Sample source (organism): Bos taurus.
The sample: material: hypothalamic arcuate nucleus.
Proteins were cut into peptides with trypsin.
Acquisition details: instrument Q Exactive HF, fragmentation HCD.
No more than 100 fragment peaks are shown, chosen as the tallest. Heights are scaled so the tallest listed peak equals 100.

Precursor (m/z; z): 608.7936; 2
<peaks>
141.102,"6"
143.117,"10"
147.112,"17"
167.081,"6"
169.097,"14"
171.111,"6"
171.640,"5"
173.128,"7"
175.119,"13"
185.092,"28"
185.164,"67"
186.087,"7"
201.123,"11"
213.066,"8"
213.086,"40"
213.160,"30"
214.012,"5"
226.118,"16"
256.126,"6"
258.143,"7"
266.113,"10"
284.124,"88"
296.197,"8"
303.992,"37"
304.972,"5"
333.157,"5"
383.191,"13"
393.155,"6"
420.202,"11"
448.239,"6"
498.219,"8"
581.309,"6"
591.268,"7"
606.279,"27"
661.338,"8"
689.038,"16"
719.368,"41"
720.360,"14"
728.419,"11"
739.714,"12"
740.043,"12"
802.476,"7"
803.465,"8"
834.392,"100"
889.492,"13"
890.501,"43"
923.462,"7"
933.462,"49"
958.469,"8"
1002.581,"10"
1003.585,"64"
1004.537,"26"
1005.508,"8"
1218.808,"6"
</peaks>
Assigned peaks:
834.392 y6
284.124 b3
933.462 y7
719.368 y5
213.086 b2
185.092 a2
606.279 y4
169.097 PA internal
383.191 b4
175.119 y1
420.202 y3
143.117 AV-CO internal
266.113 b3-H2O
498.219 b5
256.126 a3
141.102 PA-CO internal
171.111 AV internal
Possible identities: {"DPAVDIWNMR": "99%"}
Modifications: none
Elemental formula: C53H81N15O16S
Monoisotopic mass: 1215.5706 Da
Precursor mass error: +1.6 ppm
Matched intensity: 46%
Bonds covered: 7 of 9
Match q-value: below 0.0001
From protein: NADH dehydrogenase [ubiquinone] 1 beta subcomplex subunit 11, mitochondrial (NDUFB11, Q8HXG5)
Location: 79-88
Measured neutral mass: 1215.573 Da